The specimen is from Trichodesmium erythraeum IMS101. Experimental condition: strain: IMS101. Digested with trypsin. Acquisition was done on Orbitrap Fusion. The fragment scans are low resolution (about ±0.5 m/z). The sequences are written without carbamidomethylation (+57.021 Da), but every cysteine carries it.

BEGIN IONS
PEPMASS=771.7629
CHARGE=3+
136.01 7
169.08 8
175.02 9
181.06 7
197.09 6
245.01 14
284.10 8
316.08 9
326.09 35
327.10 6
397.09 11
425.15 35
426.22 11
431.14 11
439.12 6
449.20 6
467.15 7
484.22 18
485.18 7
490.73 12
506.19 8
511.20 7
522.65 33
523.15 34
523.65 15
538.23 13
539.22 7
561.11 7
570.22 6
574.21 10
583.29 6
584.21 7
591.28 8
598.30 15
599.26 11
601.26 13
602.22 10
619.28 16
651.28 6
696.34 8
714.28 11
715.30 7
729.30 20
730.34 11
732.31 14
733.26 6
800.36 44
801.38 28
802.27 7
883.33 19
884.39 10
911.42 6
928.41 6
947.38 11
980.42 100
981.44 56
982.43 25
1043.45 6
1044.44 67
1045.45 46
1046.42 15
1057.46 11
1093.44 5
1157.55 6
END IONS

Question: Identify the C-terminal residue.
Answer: It is arginine (R).

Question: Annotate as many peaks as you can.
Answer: {"y1 +R": 175.02, "y4 +PVI": 484.22, "y5 +N": 598.30, "y6 +M": 729.30, "y7 +A": 800.36, "y8 +M(+15.99)": 947.38, "y9 +P": 1044.44, "y9++": 523.15, "y10 +I": 1157.55, "b5": 506.19, "b6 +L": 619.28, "b7 +L": 732.31, "b9 +PV": 928.41, "b10 +E": 1057.46, "y4-NH3": 467.15, "b6-H2O": 601.26, "b7-H2O": 714.28, "a6": 591.28, "y4 iso1": 485.18, "b7-H2O iso1": 715.30, "y6 iso1": 730.34, "b7 iso1": 733.26, "y7 iso1": 801.38, "y9 iso1": 1045.45}

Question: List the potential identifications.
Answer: {"LGSTFLLPVEVIPM(+15.99)AMNPVIR": 0.98}

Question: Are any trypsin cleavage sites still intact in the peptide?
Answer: No, none.

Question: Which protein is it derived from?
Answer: Ribose-5-phosphate isomerase A (rpiA, Q111U2), residues 135 to 155.

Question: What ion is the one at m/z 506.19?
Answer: You are looking at b5 at m/z 506.19, which corresponds to the first 5 residues (LGSTF), charge 1+.

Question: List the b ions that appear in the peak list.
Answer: b5, b6, b7, b9 and b10.